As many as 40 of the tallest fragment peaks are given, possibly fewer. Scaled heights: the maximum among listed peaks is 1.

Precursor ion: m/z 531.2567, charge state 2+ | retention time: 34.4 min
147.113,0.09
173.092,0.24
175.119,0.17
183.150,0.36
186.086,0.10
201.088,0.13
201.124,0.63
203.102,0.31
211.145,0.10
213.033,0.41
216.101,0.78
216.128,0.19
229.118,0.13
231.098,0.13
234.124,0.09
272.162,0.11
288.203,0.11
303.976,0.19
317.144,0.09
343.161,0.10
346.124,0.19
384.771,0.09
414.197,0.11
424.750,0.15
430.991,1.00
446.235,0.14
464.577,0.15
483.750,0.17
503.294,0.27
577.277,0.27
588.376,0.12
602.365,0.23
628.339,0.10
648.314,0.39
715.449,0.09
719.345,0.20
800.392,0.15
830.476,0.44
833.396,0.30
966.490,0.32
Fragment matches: 175.119 [y1] | 446.235 [y4] | 577.277 [y5] | 648.314 [y6] | 719.345 [y7] | 833.396 [y8] | 229.118 [b2] | 343.161 [b3] | 414.197 [b4] | 201.124 [a2]
Best candidate: DINAAMAAER (confidence 99%)
Modifications: none
Calculated mass: 1060.4971 Da
Precursor mass error: +1.6 ppm
Intensity explained: 26%
Bonds covered: 6 of 9
Protein: dynamin GTPase (dnm1a, A0A8M9Q2T8)
Position in protein: 247-256
Order not shown by the fragments: D1-I2, A7-E9

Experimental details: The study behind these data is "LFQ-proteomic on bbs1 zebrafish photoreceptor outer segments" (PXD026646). Sample from Danio rerio. Experimental condition: material: photoreceptor outer segments (retina); genotype: wild type sibling; time: adult, 5 months; extract: sucrose gradient enriched outer segments. Digested with trypsin. MS2 spectra: HCD, acquired on Q Exactive HF.